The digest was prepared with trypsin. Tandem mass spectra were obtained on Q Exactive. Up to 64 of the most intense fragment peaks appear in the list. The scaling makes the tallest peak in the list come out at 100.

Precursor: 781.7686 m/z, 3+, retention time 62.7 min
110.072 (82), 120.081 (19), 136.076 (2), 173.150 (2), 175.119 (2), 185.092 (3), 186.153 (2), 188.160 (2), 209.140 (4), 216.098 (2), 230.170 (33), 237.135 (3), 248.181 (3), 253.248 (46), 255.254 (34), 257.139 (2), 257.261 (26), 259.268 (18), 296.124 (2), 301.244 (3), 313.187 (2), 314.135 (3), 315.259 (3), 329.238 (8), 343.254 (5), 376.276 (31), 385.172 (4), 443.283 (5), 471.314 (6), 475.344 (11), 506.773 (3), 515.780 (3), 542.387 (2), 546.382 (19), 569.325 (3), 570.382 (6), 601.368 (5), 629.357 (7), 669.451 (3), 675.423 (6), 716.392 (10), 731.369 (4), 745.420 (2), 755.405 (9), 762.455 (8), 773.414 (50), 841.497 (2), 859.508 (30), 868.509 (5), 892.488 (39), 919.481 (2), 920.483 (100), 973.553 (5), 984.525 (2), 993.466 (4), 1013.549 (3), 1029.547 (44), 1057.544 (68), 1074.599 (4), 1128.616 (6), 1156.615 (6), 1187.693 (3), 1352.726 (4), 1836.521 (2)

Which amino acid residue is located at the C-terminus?
Lysine [K].

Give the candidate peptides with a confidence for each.
(+229.16)-VNWSGFHVITNPSEAVK(+229.16) [99%]

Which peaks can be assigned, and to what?
376.276 y1
475.344 y2
546.382 y3
675.423 y4
762.455 y5
859.508 y6
973.553 y7
1074.599 y8
1187.693 y9
329.238 b1
443.283 b2
629.357 b3
716.392 b4
773.414 b5
920.483 b6
1057.544 b7
1156.615 b8
841.497 y6-H2O
755.405 b5-H2O
1352.726 b10-H2O
301.244 a1
601.368 a3
745.420 a5
892.488 a6
1029.547 a7
1128.616 a8
185.092 internal PS
209.140 internal HV-CO
216.098 internal TN
237.135 internal HV
296.124 internal PSE-H2O
314.135 internal PSE
385.172 internal PSEA
110.072 Imm-H
120.081 Imm-F
230.170 cleaved tag

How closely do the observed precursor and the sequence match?
The expected m/z is 781.7669, making the error +2.2 ppm.

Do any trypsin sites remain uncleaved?
Missed sites: 0.

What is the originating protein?
Pectinesterase (KIW84_070320, A0A9D4VGH9, Pisum sativum), residues 495 to 511; the same sequence is also encoded elsewhere (other genes: 4).